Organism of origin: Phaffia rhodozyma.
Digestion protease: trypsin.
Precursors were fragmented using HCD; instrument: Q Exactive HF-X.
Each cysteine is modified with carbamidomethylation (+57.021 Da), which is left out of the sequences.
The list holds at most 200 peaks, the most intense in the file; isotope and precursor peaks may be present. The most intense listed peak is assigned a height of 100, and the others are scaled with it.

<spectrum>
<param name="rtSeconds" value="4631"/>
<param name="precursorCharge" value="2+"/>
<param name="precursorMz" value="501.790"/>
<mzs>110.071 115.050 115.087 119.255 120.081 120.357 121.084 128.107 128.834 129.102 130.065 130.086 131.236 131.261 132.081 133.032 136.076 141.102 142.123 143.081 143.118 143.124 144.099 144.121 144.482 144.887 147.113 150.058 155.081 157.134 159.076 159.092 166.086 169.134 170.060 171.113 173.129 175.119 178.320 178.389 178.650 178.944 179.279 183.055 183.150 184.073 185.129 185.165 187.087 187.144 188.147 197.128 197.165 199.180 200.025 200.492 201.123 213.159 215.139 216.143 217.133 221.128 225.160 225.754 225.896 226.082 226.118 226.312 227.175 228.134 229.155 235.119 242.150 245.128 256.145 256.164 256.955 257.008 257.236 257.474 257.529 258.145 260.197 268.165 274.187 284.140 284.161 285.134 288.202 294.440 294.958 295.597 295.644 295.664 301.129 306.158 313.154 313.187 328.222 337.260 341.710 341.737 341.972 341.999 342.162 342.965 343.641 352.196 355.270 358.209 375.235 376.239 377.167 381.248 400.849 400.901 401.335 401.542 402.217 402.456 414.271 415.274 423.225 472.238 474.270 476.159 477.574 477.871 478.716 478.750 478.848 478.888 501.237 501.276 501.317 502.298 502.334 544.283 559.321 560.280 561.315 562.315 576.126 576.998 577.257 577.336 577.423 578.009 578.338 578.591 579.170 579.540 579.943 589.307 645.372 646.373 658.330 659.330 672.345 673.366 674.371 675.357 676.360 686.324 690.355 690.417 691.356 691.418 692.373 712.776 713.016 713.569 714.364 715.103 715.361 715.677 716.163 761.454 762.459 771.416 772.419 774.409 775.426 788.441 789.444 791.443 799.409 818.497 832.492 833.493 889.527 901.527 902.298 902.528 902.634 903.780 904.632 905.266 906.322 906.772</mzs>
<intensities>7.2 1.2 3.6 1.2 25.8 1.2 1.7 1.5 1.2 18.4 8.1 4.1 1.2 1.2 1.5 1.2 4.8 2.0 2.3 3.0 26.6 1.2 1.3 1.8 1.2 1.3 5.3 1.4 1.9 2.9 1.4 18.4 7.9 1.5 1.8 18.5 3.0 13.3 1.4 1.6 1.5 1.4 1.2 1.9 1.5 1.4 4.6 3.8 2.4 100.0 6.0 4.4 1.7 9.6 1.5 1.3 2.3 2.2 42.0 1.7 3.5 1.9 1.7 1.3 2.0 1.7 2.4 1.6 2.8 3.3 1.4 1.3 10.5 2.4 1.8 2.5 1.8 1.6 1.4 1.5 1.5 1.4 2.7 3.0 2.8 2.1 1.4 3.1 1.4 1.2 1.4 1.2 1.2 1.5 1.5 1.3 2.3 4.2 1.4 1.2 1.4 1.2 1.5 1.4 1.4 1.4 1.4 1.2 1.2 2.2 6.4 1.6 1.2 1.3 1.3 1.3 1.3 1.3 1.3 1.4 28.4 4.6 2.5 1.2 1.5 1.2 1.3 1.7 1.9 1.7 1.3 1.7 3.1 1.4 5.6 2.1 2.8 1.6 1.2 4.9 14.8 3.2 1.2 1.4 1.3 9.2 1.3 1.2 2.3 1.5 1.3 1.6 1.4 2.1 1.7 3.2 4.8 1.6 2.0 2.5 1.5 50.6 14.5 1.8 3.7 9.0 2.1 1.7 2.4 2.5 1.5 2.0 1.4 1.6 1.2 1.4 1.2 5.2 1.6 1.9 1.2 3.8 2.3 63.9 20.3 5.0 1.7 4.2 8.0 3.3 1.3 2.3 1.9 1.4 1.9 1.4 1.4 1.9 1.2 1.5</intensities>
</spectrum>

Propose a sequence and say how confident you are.
TLINWTVR [secure, 99%]

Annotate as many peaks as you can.
159.09 = immonium W | 173.13 = internal-TV-CO | 175.12 = y1 | 187.14 = a2 | 188.15 = a2 13C | 197.13 = b2-H2O | 199.18 = internal-LI-CO | 201.12 = internal-TV | 215.14 = b2 | 216.14 = b2 13C | 227.18 = internal-LI | 228.13 = internal-IN | 274.19 = y2 | 301.13 = internal-NW | 328.22 = b3 | 358.21 = y3-NH3 | 375.24 = y3 | 376.24 = y3 13C | 544.28 = y4-NH3 | 561.32 = y4 | 562.32 = y4 13C | 658.33 = y5-NH3 | 659.33 = y5-NH3 13C | 675.36 = y5 | 676.36 = y5 13C | 771.42 = y6-NH3 | 772.42 = y6-NH3 13C | 788.44 = y6 | 789.44 = y6 13C | 901.53 = y7 | 902.53 = y7 13C

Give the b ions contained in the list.
b2 and b3.

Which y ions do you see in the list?
y1, y2, y3, y4, y5, y6 and y7.

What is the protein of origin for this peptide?
Polynucleotide 5'-hydroxyl-kinase GRC3 (CLP1, A0A0F7SQ85), residues 159 to 166.